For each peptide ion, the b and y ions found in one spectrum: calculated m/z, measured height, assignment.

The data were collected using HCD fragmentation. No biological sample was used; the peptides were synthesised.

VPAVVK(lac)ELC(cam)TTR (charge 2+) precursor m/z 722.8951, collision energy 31
175.119	83	y1
197.128	29	b2
268.166	100	b3
276.167	5	y2
367.234	38	b4
377.214	4	y3
466.302	2	b5
490.247	2	y7++
539.782	9	y8++
666.419	1	b6
795.461	5	b7
908.545	8	b8
1078.556	72	y8

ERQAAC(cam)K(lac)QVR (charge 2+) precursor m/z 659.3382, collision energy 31
175.119	100	y1
274.187	8	y2
278.646	1	b5++
286.151	25	b2
414.210	9	b3
452.737	2	y7++
485.247	18	b4
522.748	1	b8++
556.284	16	b5
594.817	2	y9++
602.362	11	y4

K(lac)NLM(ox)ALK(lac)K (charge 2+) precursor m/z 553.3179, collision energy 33
147.113	69	y1
315.166	84	b2
347.229	100	y2
428.250	41	b3
460.313	32	y3
531.350	52	y4
575.286	8	b4
646.323	18	b5
678.385	62	y5
759.407	11	b6
791.470	68	y6
905.512	47	y7
959.523	6	b7

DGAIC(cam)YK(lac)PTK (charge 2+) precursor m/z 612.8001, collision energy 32
147.113	79	y1
173.056	53	b2
244.093	100	b3
248.160	29	y2
345.213	77	y3
357.177	10	b4
491.257	3	y7++
545.329	18	y4
555.287	2	y9++
708.393	28	y5
868.423	15	y6
1109.566	1	y9

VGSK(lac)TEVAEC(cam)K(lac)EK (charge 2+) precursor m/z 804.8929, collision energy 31
147.113	100	y1
244.129	55	b3
276.155	54	y2
444.245	29	b4
476.271	100	y3
532.750	10	y8++
636.302	13	y4
674.336	20	b6
726.848	10	y11++
755.359	21	y12++
773.404	42	b7
844.441	3	b8
973.484	19	b9
1165.541	6	y9
1509.710	9	y12